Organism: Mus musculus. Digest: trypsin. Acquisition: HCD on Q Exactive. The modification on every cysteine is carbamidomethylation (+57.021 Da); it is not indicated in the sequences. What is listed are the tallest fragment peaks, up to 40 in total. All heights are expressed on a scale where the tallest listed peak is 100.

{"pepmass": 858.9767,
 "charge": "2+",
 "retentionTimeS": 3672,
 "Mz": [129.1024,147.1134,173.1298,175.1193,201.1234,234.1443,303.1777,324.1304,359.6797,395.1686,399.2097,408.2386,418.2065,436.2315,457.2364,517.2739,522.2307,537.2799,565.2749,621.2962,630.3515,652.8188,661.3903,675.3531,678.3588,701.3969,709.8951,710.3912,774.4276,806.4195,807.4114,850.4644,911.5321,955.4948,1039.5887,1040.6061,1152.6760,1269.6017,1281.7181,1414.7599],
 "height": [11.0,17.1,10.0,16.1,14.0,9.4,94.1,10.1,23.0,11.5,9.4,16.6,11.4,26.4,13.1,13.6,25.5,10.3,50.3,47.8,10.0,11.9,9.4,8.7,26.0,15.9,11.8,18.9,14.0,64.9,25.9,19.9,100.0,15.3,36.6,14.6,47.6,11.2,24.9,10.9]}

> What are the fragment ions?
[(175.1193, "y(1)"), (303.1777, "y(2)"), (418.2065, "y(3)"), (517.2739, "y(4)"), (630.3515, "y(5)"), (701.3969, "y(6)"), (911.5321, "y(8)"), (1039.5887, "y(9)"), (1152.6760, "y(10)"), (1281.7181, "y(11)"), (709.8951, "y(12) 2+"), (436.2315, "b(5)"), (565.2749, "b(6)"), (678.3588, "b(7)"), (806.4195, "b(8)"), (1414.7599, "b(14)"), (408.2386, "a(5)"), (537.2799, "a(6)"), (850.4644, "precursor-NH3 2+"), (324.1304, "GHE internal"), (395.1686, "AGHE internal"), (710.3912, "y(12) 2+ isotope")]

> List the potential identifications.
- VAAGHELQPLAIVDQR (prob. 99%)

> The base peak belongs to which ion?
For m/z 911.5321, the assignment is y(8): the last 8 residues (PLAIVDQR), charge 1+.